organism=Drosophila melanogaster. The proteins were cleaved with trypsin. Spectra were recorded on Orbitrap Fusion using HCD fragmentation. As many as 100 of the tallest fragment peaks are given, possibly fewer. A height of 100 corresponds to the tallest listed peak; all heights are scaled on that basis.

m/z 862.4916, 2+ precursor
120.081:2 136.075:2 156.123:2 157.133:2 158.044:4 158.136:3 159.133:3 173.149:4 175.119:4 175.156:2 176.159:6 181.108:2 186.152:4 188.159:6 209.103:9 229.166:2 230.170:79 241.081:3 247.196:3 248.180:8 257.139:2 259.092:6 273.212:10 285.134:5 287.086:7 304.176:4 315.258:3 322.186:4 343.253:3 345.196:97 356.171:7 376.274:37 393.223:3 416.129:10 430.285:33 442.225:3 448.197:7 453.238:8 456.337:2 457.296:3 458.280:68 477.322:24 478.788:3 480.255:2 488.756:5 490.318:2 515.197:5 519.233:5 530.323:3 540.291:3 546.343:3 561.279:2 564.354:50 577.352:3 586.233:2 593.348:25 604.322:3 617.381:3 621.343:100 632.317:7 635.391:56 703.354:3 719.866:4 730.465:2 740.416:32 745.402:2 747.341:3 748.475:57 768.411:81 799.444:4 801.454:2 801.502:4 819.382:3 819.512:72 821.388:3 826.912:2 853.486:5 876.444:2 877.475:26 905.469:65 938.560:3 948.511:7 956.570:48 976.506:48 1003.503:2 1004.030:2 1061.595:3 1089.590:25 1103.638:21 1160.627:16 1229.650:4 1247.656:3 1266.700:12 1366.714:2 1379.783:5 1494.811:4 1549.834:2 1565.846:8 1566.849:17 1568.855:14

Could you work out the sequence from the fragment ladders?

The 2+ precursor at m/z 862.4916 corresponds to a neutral mass of 1722.969 Da.

From a start of water plus a proton (19.018), the y ions read from the C-terminal end:
y1 376.274: +357.256 = K(+229.16)
y2 477.322: +101.048 = T
y3 564.354: +87.032 = S
y4 635.391: +71.037 = A
y5 748.475: +113.084 = L/I
y6 819.512: +71.037 = A
y7 956.570: +137.058 = H
y8 1103.638: +147.068 = F
y9 1266.700: +163.062 = Y
y10 1379.783: +113.083 = L/I
Beyond the last y ion, up to the whole peptide (MH+): 344.19 = D with the terminal +229.16

b-ion ladder, read starting at the N-terminus, from a single proton (1.007):
b1 345.196: +344.189 = D with the terminal +229.16
b2 458.280: +113.084 = L/I
b3 621.343: +163.063 = Y
b4 768.411: +147.068 = F
b5 905.469: +137.058 = H
b6 976.506: +71.037 = A
b7 1089.590: +113.084 = L/I
b8 1160.627: +71.037 = A
b9 1247.656: +87.029 = S
The gap from the last b ion to the whole peptide (MH+, less water) is 458.31, which corresponds to a gap that may be K(+229.16) + T (this step gives no order)

For the matched peptide, (tmt)-DIYFHALASTK(tmt), the calculated mass is 1722.971 Da. The masses do not tell L from I, so that choice is not read from the ladders.

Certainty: high
Assignments:
376.274: y_1
477.322: y_2
564.354: y_3
635.391: y_4
748.475: y_5
819.512: y_6
956.570: y_7
478.788: y_7++
1103.638: y_8
1266.700: y_9
1379.783: y_10
345.196: b_1
458.280: b_2
621.343: b_3
768.411: b_4
905.469: b_5
453.238: b_5++
976.506: b_6
488.756: b_6++
1089.590: b_7
1160.627: b_8
1247.656: b_9
546.343: y_3-H2O
617.381: y_4-H2O
730.465: y_5-H2O
801.502: y_6-H2O
938.560: y_7-H2O
1229.650: b_9-H2O
430.285: a_2
593.348: a_3
740.416: a_4
877.475: a_5
948.511: a_6
1061.595: a_7
853.486: precursor-H2O++
181.108: int(HA-CO)
209.103: int(HA)
257.139: int(FH-CO)
285.134: int(FH)
322.186: int(HAL)
356.171: int(FHA)
393.223: int(HALA)
448.197: int(YFH)
519.233: int(YFHA)
561.279: int(IYFH)
120.081: imm F
136.075: imm Y
230.170: whole tag